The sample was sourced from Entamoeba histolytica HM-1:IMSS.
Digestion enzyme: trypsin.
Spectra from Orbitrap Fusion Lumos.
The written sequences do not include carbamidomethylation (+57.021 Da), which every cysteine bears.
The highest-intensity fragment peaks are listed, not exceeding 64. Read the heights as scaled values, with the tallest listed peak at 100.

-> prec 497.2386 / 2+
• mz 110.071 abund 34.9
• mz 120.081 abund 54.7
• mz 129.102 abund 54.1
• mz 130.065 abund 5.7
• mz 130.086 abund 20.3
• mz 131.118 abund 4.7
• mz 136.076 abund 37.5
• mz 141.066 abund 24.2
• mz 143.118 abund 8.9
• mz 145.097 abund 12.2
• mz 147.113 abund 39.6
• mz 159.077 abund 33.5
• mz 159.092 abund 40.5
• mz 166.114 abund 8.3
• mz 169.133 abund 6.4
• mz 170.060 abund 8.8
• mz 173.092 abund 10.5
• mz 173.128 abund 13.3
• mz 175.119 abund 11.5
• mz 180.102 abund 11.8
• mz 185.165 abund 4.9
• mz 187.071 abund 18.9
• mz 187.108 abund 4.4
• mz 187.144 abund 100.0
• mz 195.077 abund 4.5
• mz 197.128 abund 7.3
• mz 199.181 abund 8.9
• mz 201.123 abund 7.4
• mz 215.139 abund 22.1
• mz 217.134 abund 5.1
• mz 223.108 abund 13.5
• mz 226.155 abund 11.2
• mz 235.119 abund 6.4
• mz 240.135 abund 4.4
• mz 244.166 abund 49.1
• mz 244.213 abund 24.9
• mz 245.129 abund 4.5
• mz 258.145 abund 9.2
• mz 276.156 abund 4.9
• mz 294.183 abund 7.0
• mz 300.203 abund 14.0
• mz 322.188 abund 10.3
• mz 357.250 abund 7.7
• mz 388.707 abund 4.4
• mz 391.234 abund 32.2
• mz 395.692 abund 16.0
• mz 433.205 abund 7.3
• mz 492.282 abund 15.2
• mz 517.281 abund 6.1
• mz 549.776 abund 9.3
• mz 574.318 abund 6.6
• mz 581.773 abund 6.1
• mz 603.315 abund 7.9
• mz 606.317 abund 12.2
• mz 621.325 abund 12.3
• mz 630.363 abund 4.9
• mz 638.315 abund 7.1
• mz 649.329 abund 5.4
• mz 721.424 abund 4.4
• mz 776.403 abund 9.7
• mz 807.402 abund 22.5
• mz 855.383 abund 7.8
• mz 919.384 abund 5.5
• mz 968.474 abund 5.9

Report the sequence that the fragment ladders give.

The precursor, m/z 497.2386 with charge state 2+, has neutral mass 992.463 Da.

Beginning at water plus a proton (19.018), read the y ions from the C-terminus:
y1 147.113: +128.095 = K
y2 294.183: +147.070 = F
y3 391.234: +97.051 = P
y4 492.282: +101.048 = T
y5 621.325: +129.043 = E
y6 807.402: +186.077 = W
From the final y ion to the whole peptide (MH+): 186.07 = a gap consistent with W, or A + D, or E + G

Partial sequence: {186.07}WETPFK.

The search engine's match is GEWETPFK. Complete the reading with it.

The gap of 186.07 is GE, calculated 186.064.
Its calculated mass is 992.460 Da, and the precursor gives 992.463.

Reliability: 99%
Fragment ions:
mz,ion
147.113,y1
294.183,y2
391.234,y3
492.282,y4
621.325,y5
807.402,y6
187.071,b2
129.102,y1-H2O
130.086,y1-NH3
603.315,y5-H2O
395.692,y6-NH3^2+
159.077,a2
120.081,F immonium
159.092,W immonium